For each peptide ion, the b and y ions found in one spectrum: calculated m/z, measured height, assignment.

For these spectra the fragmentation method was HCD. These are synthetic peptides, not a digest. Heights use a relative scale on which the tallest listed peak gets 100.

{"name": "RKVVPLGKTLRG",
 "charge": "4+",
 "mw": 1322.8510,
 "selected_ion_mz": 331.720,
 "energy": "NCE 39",
 "mz": [143.1053,192.6395,232.1404,242.1737,285.2033,287.6872,316.1979,345.2245,372.7400,384.2718,421.2664,446.2722,483.3402,574.3671,631.3886,744.4727],
 "intensity": [2,13,12,3,53,3,8,30,7,36,3,58,7,16,100,45],
 "ion": ["b2(2+)","b3(2+)","y2","b4(2+)","b2","y5(2+)","y6(2+)","y3","y7(2+)","b3","y8(2+)","y4","b4","y5","y6","y7"]}

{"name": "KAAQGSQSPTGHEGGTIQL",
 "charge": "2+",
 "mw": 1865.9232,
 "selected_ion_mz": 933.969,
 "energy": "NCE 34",
 "mz": [132.1019,200.1394,260.1605,271.1765,373.2445,399.2350,456.2565,474.2922,543.2885,575.7836,588.3351,640.3049,668.8157,671.3471,697.3264,734.8550,747.8502,758.3792,804.3923,854.4366,855.4319,868.4215,911.4581,956.4796,1012.5058,1013.5010,1109.5586,1150.5599,1196.5906,1279.6025,1411.6812,1468.7026],
 "intensity": [12,37,85,58,17,21,13,4,25,62,4,85,44,35,73,8,100,65,48,29,15,40,23,13,8,35,38,31,25,17,4,8],
 "ion": ["y1","b2","y2","b3","y3","b4","b5","y4","b6","b12(2+)","y6","b13(2+)","b14(2+)","b7","b15(2+)","y15(2+)","b16(2+)","b8","b17(2+)","y8","b9","b18(2+)","y9","b10","y10","b11","y11","b12","y12","b13","y14","y15"]}

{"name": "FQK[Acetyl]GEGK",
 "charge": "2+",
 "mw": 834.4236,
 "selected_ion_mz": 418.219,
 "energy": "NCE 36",
 "mz": [147.1128,204.1343,276.1343,333.1768,390.1983,560.3038,688.3624],
 "intensity": [66,100,18,5,64,72,8],
 "ion": ["y1","y2","b2","y3","y4","y5","y6"]}

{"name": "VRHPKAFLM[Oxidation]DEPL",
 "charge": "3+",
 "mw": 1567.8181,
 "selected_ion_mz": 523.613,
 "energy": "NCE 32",
 "mz": [132.1019,229.1547,256.1768,345.2139,393.2357,418.7481,475.2902,548.8079,606.3214,618.3834,670.8427,689.4205,719.3690,836.4890],
 "intensity": [1,100,10,3,21,3,12,10,29,4,37,3,3,2],
 "ion": ["y1","y2","b2","b6(2+)","b3","b7(2+)","b8(2+)","b9(2+)","b10(2+)","b5","b11(2+)","b6","b12(2+)","b7"]}

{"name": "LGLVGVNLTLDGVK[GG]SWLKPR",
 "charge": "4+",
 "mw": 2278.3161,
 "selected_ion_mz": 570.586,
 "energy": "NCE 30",
 "mz": [171.1128,175.1190,272.1717,284.1969,350.2187,383.2653,393.7347,395.5681,400.2667,433.9105,440.2867,471.6051,505.2877,513.3508,514.8036,539.3552,564.3378,580.9967,592.8486,614.0195,633.0267,650.3621,653.3981,666.0494,699.4301,706.9041,757.4279,766.4822,786.4621,813.9699,867.5298,870.9914,920.5256,940.5356,949.0363,998.5706,1028.6000,1184.6898,1299.7168],
 "intensity": [20,2,20,33,1,9,2,2,12,2,6,6,3,7,16,9,7,4,49,2,4,97,18,11,6,91,100,7,13,25,2,44,4,8,30,5,7,2,2],
 "ion": ["b2","y1","y2","b3","y5(2+)","b4","y6(2+)","y9(3+)","y3","y10(3+)","b5","y11(3+)","y12(3+)","y4","y7(2+)","b6","y8(2+)","y14(3+)","y9(2+)","y15(3+)","y16(3+)","y10(2+)","b7","y17(3+)","y5","y11(2+)","y12(2+)","b8","y6","y13(2+)","b9","y14(2+)","y15(2+)","b17(2+)","y16(2+)","y17(2+)","y7","y9","y10"]}

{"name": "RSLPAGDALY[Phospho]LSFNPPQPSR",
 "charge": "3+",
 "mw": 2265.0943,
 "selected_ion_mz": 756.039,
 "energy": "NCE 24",
 "mz": [341.1876,357.2245,359.2037,398.2090,441.2456,562.7604,584.3151,619.3025,662.8185,681.3679,697.3628,749.8582,768.3999,793.3741,795.4108,881.4839,942.4792,1029.5112,1124.5135,1142.5953,1237.5977,1324.6296,1585.7411],
 "intensity": [100,4,27,4,4,41,14,5,22,82,5,4,12,12,29,18,13,14,29,5,13,4,21],
 "ion": ["y6(2+)","b3","y3","y7(2+)","b9(2+)","b10(2+)","y5","b11(2+)","b12(2+)","y6","b7","y12(2+)","b8","b14(2+)","y7","b9","y8","y9","b10","y10","b11","b12","b14"]}

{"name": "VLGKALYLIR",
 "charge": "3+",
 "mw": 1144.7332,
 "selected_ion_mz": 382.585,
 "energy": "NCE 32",
 "mz": [175.1190,213.1598,270.1812,288.2030,401.2871,438.7869,467.2976,564.3504,677.4344,748.4716,876.5665,933.5880],
 "intensity": [42,14,8,21,26,5,5,46,49,100,3,7],
 "ion": ["y1","b2","b3","y2","y3","y7(2+)","y8(2+)","y4","y5","y6","y7","y8"]}

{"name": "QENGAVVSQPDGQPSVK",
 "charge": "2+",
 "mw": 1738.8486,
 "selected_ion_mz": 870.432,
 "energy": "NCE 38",
 "mz": [147.1128,246.1812,258.1085,333.2133,372.1514,429.1729,430.2660,500.2100,571.2960,599.2784,615.3461,730.3730,827.4258,955.4843,1042.5164,1141.5848,1240.6532],
 "intensity": [6,8,11,7,6,2,100,7,1,4,26,3,66,1,24,17,7],
 "ion": ["y1","y2","b2","y3","b3","b4","y4","b5","y11(2+)","b6","y6","y7","y8","y9","y10","y11","y12"]}

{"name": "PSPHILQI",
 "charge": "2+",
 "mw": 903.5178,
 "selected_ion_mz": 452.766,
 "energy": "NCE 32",
 "mz": [132.1019,185.0921,210.1055,260.1605,266.6476,282.1448,323.1896,387.2189,419.2037,532.2878,623.3875,645.3719,720.4403,773.4304,807.4723],
 "intensity": [30,20,4,17,28,1,19,20,100,69,6,40,14,10,6],
 "ion": ["y1","b2","b4(2+)","y2","b5(2+)","b3","b6(2+)","b7(2+)","b4","b5","y5","b6","y6","b7","y7"]}